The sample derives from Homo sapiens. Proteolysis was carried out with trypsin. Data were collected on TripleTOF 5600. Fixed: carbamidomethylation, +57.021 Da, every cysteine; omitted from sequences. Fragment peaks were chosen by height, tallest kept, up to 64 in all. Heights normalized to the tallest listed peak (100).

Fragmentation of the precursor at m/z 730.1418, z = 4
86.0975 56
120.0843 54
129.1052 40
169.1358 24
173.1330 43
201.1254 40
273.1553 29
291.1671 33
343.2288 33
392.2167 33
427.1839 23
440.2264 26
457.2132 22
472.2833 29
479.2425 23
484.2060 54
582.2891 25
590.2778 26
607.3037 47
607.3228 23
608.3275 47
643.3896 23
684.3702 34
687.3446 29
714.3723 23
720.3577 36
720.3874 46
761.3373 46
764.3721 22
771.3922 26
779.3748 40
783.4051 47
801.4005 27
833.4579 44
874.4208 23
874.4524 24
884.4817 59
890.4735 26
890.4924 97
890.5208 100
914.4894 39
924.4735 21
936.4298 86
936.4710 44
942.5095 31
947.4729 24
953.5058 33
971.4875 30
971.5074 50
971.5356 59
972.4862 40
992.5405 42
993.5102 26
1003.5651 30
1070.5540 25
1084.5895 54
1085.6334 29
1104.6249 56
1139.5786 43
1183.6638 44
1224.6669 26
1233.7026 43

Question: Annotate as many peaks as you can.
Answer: 890.4924 y9, 86.0975 imm(L/I), 1104.6249 y11, 1084.5895 b12, 971.5074 b11, 608.3275 y12-H2O^2, 783.4051 b9-H2O, 607.3037 y6, 720.3874 y7, 833.4579 y8, 1183.6638 b13, 201.1254 b2, 914.4894 b10, 684.3702 b15-NH3^2, 291.1671 y3, 953.5058 b11-H2O, 392.2167 y4, 1003.5651 y10, 273.1553 y3-H2O, 801.4005 b9, 590.2778 y6-NH3, 993.5102 y20-H2O^2, 479.2425 y5, 714.3723 b8

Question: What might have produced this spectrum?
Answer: SLSGKPSGSLGIVSNNSVETIGLLQSTSGK 0.99

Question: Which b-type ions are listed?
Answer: b2, b8, b9, b10, b11, b12 and b13.

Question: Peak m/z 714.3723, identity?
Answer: The m/z 714.3723 peak is b8, meaning the first 8 residues (SLSGKPSG), charge 1+.